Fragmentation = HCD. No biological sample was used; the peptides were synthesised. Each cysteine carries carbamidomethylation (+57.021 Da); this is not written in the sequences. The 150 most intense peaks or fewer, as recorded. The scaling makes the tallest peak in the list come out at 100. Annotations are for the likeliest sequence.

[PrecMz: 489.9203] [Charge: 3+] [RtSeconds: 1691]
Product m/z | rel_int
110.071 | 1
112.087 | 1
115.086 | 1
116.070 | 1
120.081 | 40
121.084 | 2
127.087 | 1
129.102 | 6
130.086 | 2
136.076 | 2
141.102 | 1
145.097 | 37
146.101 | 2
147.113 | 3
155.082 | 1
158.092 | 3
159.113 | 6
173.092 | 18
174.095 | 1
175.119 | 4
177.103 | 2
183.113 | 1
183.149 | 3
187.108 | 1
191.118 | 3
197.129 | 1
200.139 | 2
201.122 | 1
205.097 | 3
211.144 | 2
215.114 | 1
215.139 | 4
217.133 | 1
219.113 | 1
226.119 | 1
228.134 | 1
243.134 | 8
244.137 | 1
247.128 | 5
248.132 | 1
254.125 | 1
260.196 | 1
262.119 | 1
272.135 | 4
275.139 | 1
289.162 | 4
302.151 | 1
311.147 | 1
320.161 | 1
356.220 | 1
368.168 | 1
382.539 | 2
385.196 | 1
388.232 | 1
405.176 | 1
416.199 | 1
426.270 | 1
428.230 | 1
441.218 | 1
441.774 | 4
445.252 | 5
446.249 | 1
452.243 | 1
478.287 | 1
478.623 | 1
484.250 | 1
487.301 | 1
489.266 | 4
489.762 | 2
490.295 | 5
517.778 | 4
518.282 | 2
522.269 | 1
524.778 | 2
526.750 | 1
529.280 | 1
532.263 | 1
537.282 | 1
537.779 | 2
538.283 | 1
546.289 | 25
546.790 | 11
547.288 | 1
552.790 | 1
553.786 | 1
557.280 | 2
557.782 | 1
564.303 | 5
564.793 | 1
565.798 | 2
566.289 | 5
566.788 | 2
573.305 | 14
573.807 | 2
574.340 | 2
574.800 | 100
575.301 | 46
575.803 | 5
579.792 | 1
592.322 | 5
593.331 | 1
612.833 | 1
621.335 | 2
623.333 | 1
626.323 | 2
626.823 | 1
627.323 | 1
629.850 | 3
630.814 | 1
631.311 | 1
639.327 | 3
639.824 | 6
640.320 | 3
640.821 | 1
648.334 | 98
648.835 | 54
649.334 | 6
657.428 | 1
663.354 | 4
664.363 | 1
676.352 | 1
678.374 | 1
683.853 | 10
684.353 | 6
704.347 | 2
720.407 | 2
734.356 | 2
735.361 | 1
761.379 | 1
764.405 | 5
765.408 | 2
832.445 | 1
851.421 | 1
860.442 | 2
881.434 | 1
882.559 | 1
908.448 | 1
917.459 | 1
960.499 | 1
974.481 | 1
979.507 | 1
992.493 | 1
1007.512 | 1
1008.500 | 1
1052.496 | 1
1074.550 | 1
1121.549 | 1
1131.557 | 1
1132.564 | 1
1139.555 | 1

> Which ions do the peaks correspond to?
y1 at 175.119, y3 at 289.162, y4 at 388.232, y5 at 445.252, y6 at 592.322, y7 at 663.354, y8 at 764.405, y11 2+ at 517.778, y12 2+ at 546.289, y13 2+ at 574.800, y14 2+ at 648.334, y15 2+ at 683.853, b2 at 173.092, b3 at 320.161, b8 at 704.347, y1-NH3 at 158.092, y2-NH3 at 215.114, y3-NH3 at 272.135, y5-NH3 at 428.230, y9-NH3 2+ at 452.243, y10-NH3 at 960.499, y12-NH3 at 1074.550, y12-H2O 2+ at 537.282, y12-NH3 2+ at 537.779, y13-NH3 at 1131.557, y13-H2O 2+ at 565.798, y13-NH3 2+ at 566.289, y14-H2O 2+ at 639.327, y14-NH3 2+ at 639.824, b2-H2O at 155.082, b3-H2O at 302.151, a2 at 145.097, a8 at 676.352, precursor-NH3 3+ at 484.250, internal FG-CO at 177.103, internal AF-CO at 191.118, internal FG at 205.097, internal AF at 219.113, internal FGG at 262.119, R-NH3 immonium at 112.087, F immonium at 120.081, F immonium isotope at 121.084, a2 isotope at 146.101, b2 isotope at 174.095, y11 2+ isotope at 518.282, y12-NH3 2+ isotope at 538.283, y12 2+ isotope at 546.790, y12 2+ 2nd isotope at 547.288, y13-NH3 2+ isotope at 566.788, y13 2+ isotope at 575.301, y13 2+ 2nd isotope at 575.803, y14-NH3 2+ isotope at 640.320, y14-NH3 2+ 2nd isotope at 640.821, y14 2+ isotope at 648.835, y14 2+ 2nd isotope at 649.334, y7 isotope at 664.363, y15 2+ isotope at 684.353, y8 isotope at 765.408, y13-NH3 isotope at 1132.564

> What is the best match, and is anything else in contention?
TAFGGGGRTAFGVGGR (secure, 99%)

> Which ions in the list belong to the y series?
y1, y3, y4, y5, y6, y7, y8, y11, y12, y13, y14 and y15.

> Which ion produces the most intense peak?
The signal at m/z 574.800 is annotated y13 2+: the last 13 residues (GGGGRTAFGVGGR), charge 2+.

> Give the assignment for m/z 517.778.
That's y11 2+ at m/z 517.778, in other words the last 11 residues (GGRTAFGVGGR), charge 2+.

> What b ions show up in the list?
b2, b3 and b8.